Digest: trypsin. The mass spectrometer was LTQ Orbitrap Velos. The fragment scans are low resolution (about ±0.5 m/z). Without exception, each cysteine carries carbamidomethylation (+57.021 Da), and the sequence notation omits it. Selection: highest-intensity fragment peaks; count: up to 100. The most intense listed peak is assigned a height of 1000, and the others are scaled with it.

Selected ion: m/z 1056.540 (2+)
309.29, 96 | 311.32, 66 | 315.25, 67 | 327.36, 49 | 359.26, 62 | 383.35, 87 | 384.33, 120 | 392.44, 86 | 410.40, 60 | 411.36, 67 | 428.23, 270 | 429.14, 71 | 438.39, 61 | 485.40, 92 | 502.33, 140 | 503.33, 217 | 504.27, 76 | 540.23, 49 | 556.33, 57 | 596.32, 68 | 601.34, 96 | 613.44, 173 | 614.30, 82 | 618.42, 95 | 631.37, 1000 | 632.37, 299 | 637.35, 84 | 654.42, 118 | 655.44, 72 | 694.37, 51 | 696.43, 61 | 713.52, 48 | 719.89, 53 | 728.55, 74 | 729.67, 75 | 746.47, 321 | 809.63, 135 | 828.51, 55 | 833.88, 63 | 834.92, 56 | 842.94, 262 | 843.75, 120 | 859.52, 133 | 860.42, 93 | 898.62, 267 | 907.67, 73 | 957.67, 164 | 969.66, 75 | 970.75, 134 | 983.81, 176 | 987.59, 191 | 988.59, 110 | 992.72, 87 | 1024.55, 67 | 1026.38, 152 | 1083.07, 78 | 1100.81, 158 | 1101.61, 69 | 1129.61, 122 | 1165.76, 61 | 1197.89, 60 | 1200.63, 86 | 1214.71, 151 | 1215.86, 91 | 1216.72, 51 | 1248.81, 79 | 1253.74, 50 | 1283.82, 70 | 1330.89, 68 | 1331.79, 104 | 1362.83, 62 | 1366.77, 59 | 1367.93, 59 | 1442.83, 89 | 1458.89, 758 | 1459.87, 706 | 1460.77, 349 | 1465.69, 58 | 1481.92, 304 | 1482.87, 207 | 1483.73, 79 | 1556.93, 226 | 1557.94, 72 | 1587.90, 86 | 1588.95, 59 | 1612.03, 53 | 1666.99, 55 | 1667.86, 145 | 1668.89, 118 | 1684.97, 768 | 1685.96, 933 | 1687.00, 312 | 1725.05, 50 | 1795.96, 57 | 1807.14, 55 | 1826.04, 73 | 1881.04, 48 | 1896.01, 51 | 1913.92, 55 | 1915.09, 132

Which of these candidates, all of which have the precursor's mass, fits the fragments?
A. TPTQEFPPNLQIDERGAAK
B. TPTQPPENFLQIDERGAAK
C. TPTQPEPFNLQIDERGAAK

C - TPTQPEPFNLQIDERGAAK.

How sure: confident, 99%
Fragment ions: y5 = 502.33; y6 = 631.37; y7 = 746.47; y8 = 859.52; y9 = 987.59; y10 = 1100.81; y11 = 1214.71; y13 = 1458.89; y14 = 1587.90; y15 = 1684.97; y15²⁺ = 842.94; y17 = 1913.92; y17²⁺ = 957.67; b4 = 428.23; b6 = 654.42; b8 = 898.62; b11 = 1253.74; b12 = 1366.77; b13 = 1481.92; b18²⁺ = 983.81; y6-H2O = 613.44; y7-H2O = 728.55; y9-H2O = 969.66; y15-H2O = 1666.99; y15-NH3 = 1667.86; y17-H2O = 1896.01; b4-H2O = 410.40; b4-NH3 = 411.36; b6-NH3 = 637.35; b16-NH3 = 1807.14; y5-NH3 or y9-H2O²⁺ = 485.40; b4+i = 429.14; y6-H2O+i = 614.30; y6+i = 632.37; y8+i = 860.42; y9+i = 988.59; y10+i = 1101.61; y11+i = 1215.86; b12+i = 1367.93; y13+i = 1459.87; b13+i = 1482.87; y14+i = 1588.95; y15-NH3+i = 1668.89; y15+i = 1685.96